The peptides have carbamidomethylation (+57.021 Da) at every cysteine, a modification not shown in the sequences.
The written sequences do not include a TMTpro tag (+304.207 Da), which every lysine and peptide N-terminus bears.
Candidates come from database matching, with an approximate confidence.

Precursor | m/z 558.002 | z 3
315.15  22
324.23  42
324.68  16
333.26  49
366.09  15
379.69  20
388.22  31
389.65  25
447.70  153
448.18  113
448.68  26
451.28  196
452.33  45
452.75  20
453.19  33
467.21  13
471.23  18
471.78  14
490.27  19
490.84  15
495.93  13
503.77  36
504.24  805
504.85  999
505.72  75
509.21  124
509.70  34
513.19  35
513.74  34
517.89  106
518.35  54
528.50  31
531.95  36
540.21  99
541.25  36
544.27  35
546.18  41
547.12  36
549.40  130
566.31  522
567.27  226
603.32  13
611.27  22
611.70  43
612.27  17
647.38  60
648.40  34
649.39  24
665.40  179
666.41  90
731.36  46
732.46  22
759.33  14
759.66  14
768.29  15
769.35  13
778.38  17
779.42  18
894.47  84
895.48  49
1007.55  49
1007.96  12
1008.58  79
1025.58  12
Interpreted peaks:
451.28  y1+
566.31  y2+
665.40  y3+
333.26  y3++
389.65  y4++
731.36  b4+
894.47  b5+
447.70  b5++
1007.55  b6+
504.24  b6++
611.27  b8++
647.38  y3-H2O+
518.35  a2+
452.33  y1+ isotope
567.27  y2+ isotope
666.41  y3+ isotope
732.46  b4+ isotope
895.48  b5+ isotope
Best candidate: LQGQYLVDK, high
Modified residues: only the fixed ones | Formula: C64[13C]14H128N14[15N]4O21 | Bonds covered: 5 of 8 | Protein's organism: Streptomyces formicae | Residues whose order the peaks leave open: L1-Q4

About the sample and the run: The origin of the sample is Streptomyces formicae. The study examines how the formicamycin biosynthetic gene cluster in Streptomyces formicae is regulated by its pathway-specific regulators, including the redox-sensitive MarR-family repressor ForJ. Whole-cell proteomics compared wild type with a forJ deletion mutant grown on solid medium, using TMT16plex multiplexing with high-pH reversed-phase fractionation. Recorded for this sample: material: whole-cell biomass; medium: SFM agar; time: 5 days growth. The peptides result from digestion with trypsin. Acquisition: CID on Orbitrap Eclipse. Fragment m/z values are accurate only to about 0.5.